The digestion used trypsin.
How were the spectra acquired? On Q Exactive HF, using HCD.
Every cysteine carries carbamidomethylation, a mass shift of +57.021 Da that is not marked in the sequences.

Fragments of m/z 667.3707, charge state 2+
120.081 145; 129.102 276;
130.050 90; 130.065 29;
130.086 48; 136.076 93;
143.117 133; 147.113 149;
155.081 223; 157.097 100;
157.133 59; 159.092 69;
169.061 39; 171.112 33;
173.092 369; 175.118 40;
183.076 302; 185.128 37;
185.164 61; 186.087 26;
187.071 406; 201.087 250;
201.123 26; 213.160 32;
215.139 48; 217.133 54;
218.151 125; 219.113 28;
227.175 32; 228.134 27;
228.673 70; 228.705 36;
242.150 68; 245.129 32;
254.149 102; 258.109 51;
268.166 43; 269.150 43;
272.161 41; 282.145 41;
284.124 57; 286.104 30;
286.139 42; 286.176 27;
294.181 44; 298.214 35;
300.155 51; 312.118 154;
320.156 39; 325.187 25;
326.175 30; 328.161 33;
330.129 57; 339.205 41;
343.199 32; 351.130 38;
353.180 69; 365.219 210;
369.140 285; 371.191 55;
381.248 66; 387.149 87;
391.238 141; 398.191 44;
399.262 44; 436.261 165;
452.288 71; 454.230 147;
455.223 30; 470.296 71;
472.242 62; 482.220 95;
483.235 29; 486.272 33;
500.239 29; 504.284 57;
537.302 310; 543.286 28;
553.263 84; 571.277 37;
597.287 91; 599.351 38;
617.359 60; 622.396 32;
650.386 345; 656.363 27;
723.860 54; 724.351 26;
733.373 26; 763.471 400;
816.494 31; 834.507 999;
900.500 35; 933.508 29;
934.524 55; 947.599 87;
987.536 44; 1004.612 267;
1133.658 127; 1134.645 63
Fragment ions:
y1 +K 147.113
y2 +A 218.151
y3 +F 365.219
y4 +A 436.261
y5 +T 537.302
y6 +L 650.386
y7 +L 763.471
y8 +A 834.507
y9 +I 947.599
y10 +G 1004.612
y11 +E 1133.658
b2 +EA 201.087
b3 +E 330.129
b4 +G 387.149
b5 +I 500.239
b6 +A 571.277
y1-H2O 129.102
y1-NH3 130.086
y2-NH3 201.123
y8-H2O 816.494
b2-H2O 183.076
b3-H2O 312.118
b4-H2O 369.140
b5-H2O 482.220
b6-H2O 553.263
a2 173.092
a5 472.242
int(GI-CO) 143.117
int(IA-CO) 157.133
int(EG-H2O) 169.061
int(GI) 171.112
int(IA) 185.128
int(EG) 187.071
int(LT) 215.139
int(AF) 219.113
int(LL) 227.175
int(GIA) 242.150
int(AEG) 258.109
int(LTA-H2O) 268.166
int(EGI-H2O) 282.145
int(LTA) 286.176
int(IAL) 298.214
int(EGI) 300.155
int(AEGI) 371.191
int(ALLT) 399.262
immonium F 120.081
Interpretation: EAEGIALLTAFAK
Assignment confidence: secure, 99%
Calculated monoisotopic mass: 1332.7289 Da; Mass error: -1.6 ppm; Explained intensity: 70%; Precursor neutral mass: 1332.727 Da